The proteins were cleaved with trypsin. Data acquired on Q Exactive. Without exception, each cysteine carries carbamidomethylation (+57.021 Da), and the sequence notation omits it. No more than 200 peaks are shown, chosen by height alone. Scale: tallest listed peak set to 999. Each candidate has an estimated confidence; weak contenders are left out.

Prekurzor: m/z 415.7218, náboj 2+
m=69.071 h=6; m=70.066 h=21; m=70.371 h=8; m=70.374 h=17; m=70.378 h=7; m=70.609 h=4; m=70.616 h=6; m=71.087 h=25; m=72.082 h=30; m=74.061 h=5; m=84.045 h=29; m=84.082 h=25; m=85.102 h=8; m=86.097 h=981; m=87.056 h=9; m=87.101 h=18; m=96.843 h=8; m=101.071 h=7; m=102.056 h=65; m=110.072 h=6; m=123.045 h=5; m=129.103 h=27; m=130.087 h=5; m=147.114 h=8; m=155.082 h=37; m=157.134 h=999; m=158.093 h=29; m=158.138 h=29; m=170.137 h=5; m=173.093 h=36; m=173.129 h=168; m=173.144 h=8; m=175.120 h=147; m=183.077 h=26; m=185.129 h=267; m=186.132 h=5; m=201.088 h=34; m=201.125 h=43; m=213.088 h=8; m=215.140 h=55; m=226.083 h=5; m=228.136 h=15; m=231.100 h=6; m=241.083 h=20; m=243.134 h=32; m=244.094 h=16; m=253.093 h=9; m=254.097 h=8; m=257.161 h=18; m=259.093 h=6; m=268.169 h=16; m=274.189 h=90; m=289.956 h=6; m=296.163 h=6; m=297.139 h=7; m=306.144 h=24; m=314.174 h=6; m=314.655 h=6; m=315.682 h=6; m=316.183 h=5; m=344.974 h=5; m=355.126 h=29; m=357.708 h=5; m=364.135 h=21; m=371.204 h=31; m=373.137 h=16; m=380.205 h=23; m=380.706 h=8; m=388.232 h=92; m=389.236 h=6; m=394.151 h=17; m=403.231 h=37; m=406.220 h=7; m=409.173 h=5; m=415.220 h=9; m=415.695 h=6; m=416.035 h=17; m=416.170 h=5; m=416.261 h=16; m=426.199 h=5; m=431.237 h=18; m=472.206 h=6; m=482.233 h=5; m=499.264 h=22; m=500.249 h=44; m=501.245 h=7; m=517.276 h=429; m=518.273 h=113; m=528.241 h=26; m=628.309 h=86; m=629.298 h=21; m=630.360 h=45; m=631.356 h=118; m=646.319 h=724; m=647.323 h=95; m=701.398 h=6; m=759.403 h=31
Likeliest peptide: ALEENVR, 0.99
Chemical formula: C34H59N11O13
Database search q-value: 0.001
Observed mass: 829.429 Da
Residues the ladder does not order: none
Fragment annotation: [(72.08, "imm(V)"), (84.05, "imm(E-H2O)"), (86.10, "imm(L/I)"), (87.06, "imm(N)"), (87.10, "imm(L/I) iso1"), (102.06, "imm(E)"), (157.13, "a2"), (158.09, "y1-NH3"), (158.14, "a2 iso1"), (175.12, "y1"), (185.13, "b2"), (186.13, "b2 iso1"), (215.14, "int(LE-CO)"), (226.08, "int(EN-H2O)"), (231.10, "int(EE-CO)"), (241.08, "int(EE-H2O)"), (243.13, "int(LE)"), (244.09, "int(EN)"), (257.16, "y2-NH3"), (259.09, "int(EE)"), (274.19, "y2"), (296.16, "b3-H2O"), (314.17, "b3"), (314.66, "y5-H2O^2"), (355.13, "int(EEN-H2O)"), (371.20, "y3-NH3"), (373.14, "int(EEN)"), (380.21, "y6^2"), (380.71, "y6^2 iso1"), (388.23, "y3"), (389.24, "y3 iso1"), (472.21, "int(EENV)"), (499.26, "y4-H2O"), (500.25, "y4-NH3"), (517.28, "y4"), (628.31, "y5-H2O"), (629.30, "y5-NH3"), (646.32, "y5"), (647.32, "y5 iso1"), (759.40, "y6")]